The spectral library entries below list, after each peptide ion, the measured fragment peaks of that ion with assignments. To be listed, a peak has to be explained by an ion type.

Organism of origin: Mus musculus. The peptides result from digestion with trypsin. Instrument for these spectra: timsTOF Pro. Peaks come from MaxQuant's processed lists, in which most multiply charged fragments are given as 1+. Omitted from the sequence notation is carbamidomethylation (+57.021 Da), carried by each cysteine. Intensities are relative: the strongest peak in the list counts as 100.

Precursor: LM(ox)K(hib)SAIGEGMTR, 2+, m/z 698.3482
x=475.257 y=2.2 (b3)
x=650.292 y=3.7 (y6)
x=689.353 y=1.1 (parent-H2O 2+)
x=746.412 y=3.8 (b6)
x=763.369 y=3.3 (y7)
x=834.424 y=1.9 (y8)
x=921.444 y=4.1 (y9)
x=1120.543 y=1.0 (b10)
x=1135.578 y=3.8 (y10)
x=1282.613 y=4.2 (y11)
x=1395.692 y=100.0 (parent)
How sure: strong, 90%